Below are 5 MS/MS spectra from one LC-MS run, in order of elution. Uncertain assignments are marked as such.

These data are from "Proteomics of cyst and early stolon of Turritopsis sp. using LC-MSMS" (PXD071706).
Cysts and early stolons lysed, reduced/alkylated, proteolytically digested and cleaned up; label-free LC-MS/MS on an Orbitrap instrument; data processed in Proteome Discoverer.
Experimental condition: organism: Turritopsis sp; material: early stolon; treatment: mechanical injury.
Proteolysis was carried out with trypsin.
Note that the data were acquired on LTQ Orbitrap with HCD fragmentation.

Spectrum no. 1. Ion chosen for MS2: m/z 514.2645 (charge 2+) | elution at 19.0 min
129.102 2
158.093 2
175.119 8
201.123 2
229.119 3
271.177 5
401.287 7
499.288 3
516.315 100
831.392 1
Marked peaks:
| m/z | ion |
|---|---|
| 158.093 | a2 |
| 175.119 | y1 |
| 201.123 | internal DL-CO |
| 229.119 | internal DL |
| 271.177 | y2-NH3 |
| 401.287 | y3 |
| 499.288 | y4-NH3 |
| 516.315 | y4 |
ID: GQYYDLLR
Probability correct: 75%

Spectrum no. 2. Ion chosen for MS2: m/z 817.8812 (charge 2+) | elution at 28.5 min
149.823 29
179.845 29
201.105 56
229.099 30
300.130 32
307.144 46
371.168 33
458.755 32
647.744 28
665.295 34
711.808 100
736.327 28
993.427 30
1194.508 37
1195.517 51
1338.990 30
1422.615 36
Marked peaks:
| m/z | ion |
|---|---|
| 201.105 | internal PM-CO |
| 229.099 | internal PM |
| 307.144 | y2 |
| 711.808 | y14^2+ |
| 736.327 | y7 |
| 993.427 | y10 |
| 1194.508 | y12 |
| 1195.517 | y12 isotope |
| 1422.615 | y14 |
ID: VLPMNSGAEGGE[Methyl]TAC[Carbamidomethyl]K
Probability correct: 30%

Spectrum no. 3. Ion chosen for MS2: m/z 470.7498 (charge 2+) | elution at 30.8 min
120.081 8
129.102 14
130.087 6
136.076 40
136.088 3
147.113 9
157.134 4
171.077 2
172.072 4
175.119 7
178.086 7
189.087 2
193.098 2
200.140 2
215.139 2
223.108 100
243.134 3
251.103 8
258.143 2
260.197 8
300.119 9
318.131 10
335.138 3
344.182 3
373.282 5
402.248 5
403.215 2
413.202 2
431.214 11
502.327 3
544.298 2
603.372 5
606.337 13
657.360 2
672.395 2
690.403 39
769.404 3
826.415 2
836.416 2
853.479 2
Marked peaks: no assignments
ID: unknown

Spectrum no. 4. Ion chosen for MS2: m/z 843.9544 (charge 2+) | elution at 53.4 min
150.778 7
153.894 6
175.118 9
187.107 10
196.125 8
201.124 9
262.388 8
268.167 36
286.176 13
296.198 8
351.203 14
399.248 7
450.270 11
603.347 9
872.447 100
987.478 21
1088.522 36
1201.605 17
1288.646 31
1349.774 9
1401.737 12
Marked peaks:
| m/z | ion |
|---|---|
| 175.118 | y1 |
| 187.107 | b2 |
| 201.124 | internal SL |
| 268.167 | b3-H2O |
| 286.176 | b3 |
| 872.447 | y7 |
| 1088.522 | y9 |
| 1201.605 | y10 |
| 1401.737 | y12 |
ID: SVVSLLSESYNPHVR
Probability correct: 85%

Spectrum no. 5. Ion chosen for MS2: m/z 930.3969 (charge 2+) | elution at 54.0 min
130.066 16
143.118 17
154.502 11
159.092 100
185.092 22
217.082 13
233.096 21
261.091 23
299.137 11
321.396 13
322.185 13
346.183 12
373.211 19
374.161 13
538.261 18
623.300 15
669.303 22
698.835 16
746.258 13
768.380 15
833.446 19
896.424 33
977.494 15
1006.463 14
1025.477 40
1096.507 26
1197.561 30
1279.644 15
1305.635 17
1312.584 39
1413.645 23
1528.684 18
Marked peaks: no assignments
ID: no reliable match